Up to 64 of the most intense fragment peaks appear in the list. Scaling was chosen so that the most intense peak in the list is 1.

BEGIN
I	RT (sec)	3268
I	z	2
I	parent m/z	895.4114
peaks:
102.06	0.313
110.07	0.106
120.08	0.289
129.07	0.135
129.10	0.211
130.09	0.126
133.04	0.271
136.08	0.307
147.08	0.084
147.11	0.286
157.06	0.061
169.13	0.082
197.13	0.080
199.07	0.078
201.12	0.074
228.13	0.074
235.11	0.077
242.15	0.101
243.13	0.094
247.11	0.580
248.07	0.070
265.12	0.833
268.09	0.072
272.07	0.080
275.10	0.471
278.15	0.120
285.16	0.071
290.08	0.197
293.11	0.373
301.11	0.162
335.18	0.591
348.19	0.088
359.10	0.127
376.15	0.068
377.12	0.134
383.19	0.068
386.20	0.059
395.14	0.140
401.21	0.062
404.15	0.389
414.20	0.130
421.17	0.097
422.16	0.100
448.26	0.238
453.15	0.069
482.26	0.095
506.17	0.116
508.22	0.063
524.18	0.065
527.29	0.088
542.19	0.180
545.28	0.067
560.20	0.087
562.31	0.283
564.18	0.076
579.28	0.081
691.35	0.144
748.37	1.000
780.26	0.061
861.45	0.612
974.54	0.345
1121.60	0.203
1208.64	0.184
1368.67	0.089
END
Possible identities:
- EYEC(+57.02)SFLLGENIGMK (confident, 99%)
Modified residues: carbamidomethylation on C4; Chemical formula: C78H120N18O26S2; Monoisotopic mass: 1788.8063 Da; Precursor mass error: +1.1 ppm; Share of listed intensity explained: 76%; Backbone bonds with an ion: 13 of 14; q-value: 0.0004; Precursor neutral mass: 1788.808 Da; Termini: one end was not made by the enzyme
Peak annotations: 102.06 = a1, 120.08 = imm F, 129.10 = y1-H2O, 130.09 = y1-NH3, 133.04 = imm C(cam), 136.08 = imm Y, 147.11 = y1, 228.13 = internal NI, 235.11 = internal SF, 248.07 = internal C(+57.02)S, 265.12 = a2, 272.07 = internal EC(+57.02)-H2O, 275.10 = b2-H2O, 278.15 = y2, 285.16 = internal NIG, 290.08 = internal EC(+57.02), 293.11 = b2, 301.11 = internal GEN, 335.18 = y3, 348.19 = internal SFL, 395.14 = internal C(+57.02)SF, 404.15 = b3-H2O, 414.20 = internal LGEN, 422.16 = b3, 448.26 = y4, 453.15 = internal YEC(+57.02), 508.22 = internal C(+57.02)SFL, 524.18 = internal EC(+57.02)SF, 545.28 = y5-NH3, 562.31 = y5, 564.18 = b4-H2O, 691.35 = y6, 748.37 = y7, 861.45 = y8, 974.54 = y9, 1121.60 = y10, 1208.64 = y11, 1368.67 = y12

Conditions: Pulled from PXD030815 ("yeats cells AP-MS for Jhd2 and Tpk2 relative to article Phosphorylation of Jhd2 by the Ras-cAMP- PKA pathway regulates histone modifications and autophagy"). The sample was taken from Saccharomyces cerevisiae. Conditions of this sample: material: affinity-purified protein complexes from cell lysate; medium: YPD rich medium; time: grown to OD600 1.0; extract: anti-FLAG or IgG bead affinity purification, on-bead trypsin digest. Proteins were digested with trypsin. Instrument: Q Exactive HF (fragmentation by HCD).